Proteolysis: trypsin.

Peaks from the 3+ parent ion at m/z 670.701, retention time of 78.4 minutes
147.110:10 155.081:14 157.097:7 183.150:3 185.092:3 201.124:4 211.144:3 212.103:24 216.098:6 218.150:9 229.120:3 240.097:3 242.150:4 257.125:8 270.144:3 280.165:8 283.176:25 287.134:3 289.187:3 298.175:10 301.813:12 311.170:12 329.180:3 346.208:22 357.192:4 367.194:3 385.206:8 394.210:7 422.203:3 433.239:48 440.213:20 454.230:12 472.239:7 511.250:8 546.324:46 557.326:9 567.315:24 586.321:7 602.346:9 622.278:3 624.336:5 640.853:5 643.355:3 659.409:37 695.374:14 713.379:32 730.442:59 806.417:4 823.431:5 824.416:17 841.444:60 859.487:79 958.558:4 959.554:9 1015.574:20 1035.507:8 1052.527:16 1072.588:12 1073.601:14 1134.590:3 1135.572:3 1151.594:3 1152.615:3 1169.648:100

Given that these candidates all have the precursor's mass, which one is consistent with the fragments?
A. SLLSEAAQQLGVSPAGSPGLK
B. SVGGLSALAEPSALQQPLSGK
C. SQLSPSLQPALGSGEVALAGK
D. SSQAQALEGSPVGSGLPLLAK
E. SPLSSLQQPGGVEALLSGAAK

Answer: E
Matching the b and y ions to the spectrum gives 1 for A, 0 for B, 6 for C, 1 for D and 20 for E.

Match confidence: secure, 99%
Peak assignments: 218.150 -> y2, 289.187 -> y3, 346.208 -> y4, 433.239 -> y5, 546.324 -> y6, 659.409 -> y7, 730.442 -> y8, 859.487 -> y9, 958.558 -> y10, 1015.574 -> y11, 1072.588 -> y12, 1169.648 -> y13, 185.092 -> b2, 298.175 -> b3, 385.206 -> b4, 472.239 -> b5, 713.379 -> b7, 841.444 -> b8, 1052.527 -> b11, 1151.594 -> b12, 201.124 -> y2-NH3, 329.180 -> y4-NH3, 1152.615 -> y13-NH3, 640.853 -> y14-NH3++, 280.165 -> b3-H2O, 367.194 -> b4-H2O, 454.230 -> b5-H2O, 567.315 -> b6-H2O, 695.374 -> b7-H2O, 823.431 -> b8-H2O, 824.416 -> b8-NH3, 1035.507 -> b11-NH3, 1134.590 -> b12-NH3, 157.097 -> a2, 155.081 -> int(PG), 183.150 -> int(PL-CO), 211.144 -> int(PL), 212.103 -> int(PGG), 216.098 -> int(SGA), 229.120 -> int(VE), 242.150 -> int(LQ), 257.125 -> int(QQ), 287.134 -> int(SGAA), 311.170 -> int(PGGV), 440.213 -> int(PGGVE), 511.250 -> int(PGGVEA)